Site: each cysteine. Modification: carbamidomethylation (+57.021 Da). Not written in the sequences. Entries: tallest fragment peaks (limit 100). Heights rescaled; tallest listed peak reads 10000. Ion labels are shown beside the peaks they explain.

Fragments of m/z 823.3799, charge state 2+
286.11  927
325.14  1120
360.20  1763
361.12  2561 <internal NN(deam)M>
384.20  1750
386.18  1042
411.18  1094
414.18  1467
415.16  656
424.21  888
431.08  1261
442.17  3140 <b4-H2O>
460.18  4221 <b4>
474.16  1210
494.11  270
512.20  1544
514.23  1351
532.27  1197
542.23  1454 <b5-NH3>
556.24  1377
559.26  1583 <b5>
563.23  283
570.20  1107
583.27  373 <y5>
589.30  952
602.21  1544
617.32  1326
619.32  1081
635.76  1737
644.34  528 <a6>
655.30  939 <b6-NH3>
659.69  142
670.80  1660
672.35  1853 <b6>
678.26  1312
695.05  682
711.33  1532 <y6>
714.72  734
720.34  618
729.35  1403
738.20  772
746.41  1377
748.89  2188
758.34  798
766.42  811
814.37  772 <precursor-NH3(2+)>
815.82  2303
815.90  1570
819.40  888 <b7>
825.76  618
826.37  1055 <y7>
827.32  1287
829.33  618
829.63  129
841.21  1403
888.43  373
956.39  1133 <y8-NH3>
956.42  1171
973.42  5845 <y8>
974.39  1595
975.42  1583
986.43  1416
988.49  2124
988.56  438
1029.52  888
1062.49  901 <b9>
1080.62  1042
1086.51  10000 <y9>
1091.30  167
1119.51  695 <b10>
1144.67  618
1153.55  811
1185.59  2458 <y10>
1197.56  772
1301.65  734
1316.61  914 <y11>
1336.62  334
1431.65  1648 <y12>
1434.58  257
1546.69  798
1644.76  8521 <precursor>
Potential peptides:
* VNN(deam)MVLFDQGTYDK selected as M+1 (likely)
* VN(deam)NMVLFDQGTYDK selected as M+1 (unlikely)

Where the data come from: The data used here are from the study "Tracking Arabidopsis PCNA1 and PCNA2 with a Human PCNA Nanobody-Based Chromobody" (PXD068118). Taxonomy: Arabidopsis thaliana. Recorded for this sample: material: flower buds; treatment: pull-down with RFP-Trap; extract: formaldehyde cross-linked RFP-Trap immunoprecipitate. For digestion, trypsin was used. MS/MS acquired on timsTOF Pro 2.